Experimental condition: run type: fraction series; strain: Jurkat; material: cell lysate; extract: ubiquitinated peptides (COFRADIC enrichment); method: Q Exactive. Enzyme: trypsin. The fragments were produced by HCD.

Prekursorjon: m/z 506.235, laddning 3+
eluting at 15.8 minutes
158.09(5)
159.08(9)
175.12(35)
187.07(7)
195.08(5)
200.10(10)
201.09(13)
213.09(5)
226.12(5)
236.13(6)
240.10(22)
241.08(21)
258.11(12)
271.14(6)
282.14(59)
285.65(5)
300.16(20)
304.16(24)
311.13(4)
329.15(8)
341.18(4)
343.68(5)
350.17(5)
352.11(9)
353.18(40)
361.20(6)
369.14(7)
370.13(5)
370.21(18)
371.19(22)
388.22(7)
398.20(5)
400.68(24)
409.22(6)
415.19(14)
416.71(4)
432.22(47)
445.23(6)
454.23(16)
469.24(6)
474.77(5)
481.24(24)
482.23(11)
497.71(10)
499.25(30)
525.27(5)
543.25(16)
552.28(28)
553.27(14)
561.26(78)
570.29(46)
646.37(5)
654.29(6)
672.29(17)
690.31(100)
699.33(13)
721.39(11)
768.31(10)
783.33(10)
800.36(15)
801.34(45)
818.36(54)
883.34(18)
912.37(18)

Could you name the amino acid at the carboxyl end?
Arginine [R].

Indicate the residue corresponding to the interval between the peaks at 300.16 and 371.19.
The distance between the peaks is 71.03, which fits the residue mass of alanine (A), 71.04.

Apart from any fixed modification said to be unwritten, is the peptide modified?
Yes. On the peptide: acetylation on the N-terminus.

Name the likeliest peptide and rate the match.
[Acetyl]-EKAQAEQEEQER
ID confidence: 99%

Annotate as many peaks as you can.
{"690.31": "y5", "561.26": "y4", "282.14": "b2-H2O", "818.36": "y6", "432.22": "y3", "570.29": "b5", "801.34": "y6-NH3", "353.18": "b3-H2O", "175.12": "y1", "499.25": "b4", "552.28": "b5-H2O", "481.24": "b4-H2O", "400.68": "y6-H2O 2+", "304.16": "y2", "371.19": "b3", "240.10": "int(EQ-H2O)", "300.16": "b2", "672.29": "y5-H2O", "543.25": "y4-H2O", "800.36": "y6-H2O", "415.19": "y3-NH3", "699.33": "b6", "201.09": "int(AE)", "258.11": "int(EQ)", "200.10": "int(AQ)", "329.15": "int(QAE)", "271.14": "int(AQA)", "285.65": "b5 2+", "350.17": "b6 2+", "158.09": "y1-NH3", "311.13": "int(QAE-H2O)"}

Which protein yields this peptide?
MAP7 domain-containing protein 1 (MAP7D1, Q3KQU3), residues 660 to 671.